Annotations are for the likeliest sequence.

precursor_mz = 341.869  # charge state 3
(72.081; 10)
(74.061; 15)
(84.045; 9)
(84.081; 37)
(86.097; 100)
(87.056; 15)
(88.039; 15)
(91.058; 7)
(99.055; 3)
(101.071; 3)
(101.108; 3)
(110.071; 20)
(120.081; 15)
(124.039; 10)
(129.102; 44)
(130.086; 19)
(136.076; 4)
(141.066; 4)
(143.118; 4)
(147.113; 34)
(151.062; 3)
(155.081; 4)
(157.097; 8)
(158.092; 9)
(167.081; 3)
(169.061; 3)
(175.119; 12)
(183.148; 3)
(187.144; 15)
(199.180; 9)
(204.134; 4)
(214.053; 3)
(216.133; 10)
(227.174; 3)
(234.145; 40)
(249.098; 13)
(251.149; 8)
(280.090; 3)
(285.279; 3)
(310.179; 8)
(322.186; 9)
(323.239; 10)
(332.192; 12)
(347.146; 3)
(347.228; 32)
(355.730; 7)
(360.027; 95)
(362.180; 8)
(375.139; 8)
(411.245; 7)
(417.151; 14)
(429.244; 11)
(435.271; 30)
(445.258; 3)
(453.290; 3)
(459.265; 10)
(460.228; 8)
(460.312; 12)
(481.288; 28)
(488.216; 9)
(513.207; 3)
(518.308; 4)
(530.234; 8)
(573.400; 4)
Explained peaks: 147.113 = y1+ +K; 74.061 = y1++; 234.145 = y2+ +S; 347.228 = y3+ +L; 460.312 = y4+ +L; 573.400 = y5+ +L; 355.730 = y6++ +H; 129.102 = y1-H2O+; 130.086 = y1-NH3+; 216.133 = y2-H2O+; 411.245 = y7-NH3++; 169.061 = b2-NH3+; 87.056 = a1+; 158.092 = a2+; 84.045 = Q-NH3 immonium; 84.081 = K-NH3 immonium; 86.097 = L/I immonium; 101.071 = Q immonium; 101.108 = K immonium; 110.071 = H immonium
Call: NAQHLLLSK - 99%
Theoretical neutral mass: 1022.5873 Da
Bonds covered: 6 of 8
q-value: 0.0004
Taxon: Verticillium dahliae
Neutral mass: 1022.585 Da
Residues whose order the peaks leave open: N1-Q3

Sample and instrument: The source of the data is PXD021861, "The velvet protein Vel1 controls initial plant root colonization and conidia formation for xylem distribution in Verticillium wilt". Taxonomy: Verticillium dahliae JR2. Sample conditions: strain: JR2; material: mycelium; medium: potato dextrose medium; time: 72 h growth; extract: GFP-Trap affinity pull-down. The protease used was trypsin. Spectrometer: Q Exactive HF. Fragments with a clear isotope pattern were recalculated as singly charged ions.